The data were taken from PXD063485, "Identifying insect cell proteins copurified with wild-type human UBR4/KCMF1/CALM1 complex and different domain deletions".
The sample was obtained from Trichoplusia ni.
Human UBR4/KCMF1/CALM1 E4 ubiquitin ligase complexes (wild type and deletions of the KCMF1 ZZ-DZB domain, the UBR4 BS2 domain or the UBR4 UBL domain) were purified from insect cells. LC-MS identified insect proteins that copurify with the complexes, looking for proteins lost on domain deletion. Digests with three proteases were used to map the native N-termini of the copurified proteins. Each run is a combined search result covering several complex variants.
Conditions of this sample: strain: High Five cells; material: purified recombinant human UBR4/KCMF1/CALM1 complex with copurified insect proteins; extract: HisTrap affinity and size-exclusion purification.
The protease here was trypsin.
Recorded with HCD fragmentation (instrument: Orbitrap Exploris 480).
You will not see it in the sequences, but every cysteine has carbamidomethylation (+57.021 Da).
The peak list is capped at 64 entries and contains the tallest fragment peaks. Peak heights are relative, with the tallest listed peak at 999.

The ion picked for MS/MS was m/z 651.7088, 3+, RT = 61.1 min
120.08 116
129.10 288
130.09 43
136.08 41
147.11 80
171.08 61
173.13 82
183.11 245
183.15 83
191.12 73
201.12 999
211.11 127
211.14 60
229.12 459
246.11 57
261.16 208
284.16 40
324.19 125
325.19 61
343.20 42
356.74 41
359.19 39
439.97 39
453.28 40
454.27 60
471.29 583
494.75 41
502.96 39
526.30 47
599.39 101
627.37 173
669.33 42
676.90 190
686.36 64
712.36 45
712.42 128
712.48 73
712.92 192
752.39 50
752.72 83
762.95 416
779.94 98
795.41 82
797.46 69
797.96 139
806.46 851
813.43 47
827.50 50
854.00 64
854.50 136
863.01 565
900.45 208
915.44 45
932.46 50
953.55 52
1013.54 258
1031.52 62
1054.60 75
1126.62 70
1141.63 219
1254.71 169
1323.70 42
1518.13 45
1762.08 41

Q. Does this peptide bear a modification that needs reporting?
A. Negative.

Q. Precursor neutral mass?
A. Computed: 1952.105 Da. Method: (m/z − 1.00728) × 3.

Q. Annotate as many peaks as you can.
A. 129.10 [y1-18], 130.09 [y1-17], 147.11 [y1], 183.15 [int. PI-28], 201.12 [a2], 211.11 [b2-18], 211.14 [int. PI], 229.12 [b2], 261.16 [y2], 324.19 [b3-18], 325.19 [int. PIN], 356.74 [y6^2], 359.19 [int. STAV], 453.28 [y4-18], 454.27 [y4-17], 471.29 [y4], 599.39 [y5], 627.37 [y11^2], 676.90 [y12^2], 712.42 [y13^2], 712.92 [y13^2 iso1], 762.95 [y14^2], 797.46 [y15-18^2], 797.96 [y15-17^2], 806.46 [y15^2], 827.50 [y7], 854.00 [y16-18^2], 854.50 [y16-17^2], 863.01 [y16^2], 1126.62 [b11]

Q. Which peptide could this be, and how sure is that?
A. EVLSTAVGRNVDIKPINK, 99%

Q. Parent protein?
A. Uncharacterized protein LOC113495061 isoform X1 (LOC113495061, A0A7E5VME9), residues 480 to 497.

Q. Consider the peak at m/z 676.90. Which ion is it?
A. m/z 676.90 = y12^2; the last 12 residues (VGRNVDIKPINK), charge 2+.

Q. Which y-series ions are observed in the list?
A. y1, y2, y4, y5, y6, y7, y11, y12, y13, y14, y15 and y16.

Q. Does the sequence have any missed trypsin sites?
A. Uncut after R9; total 1.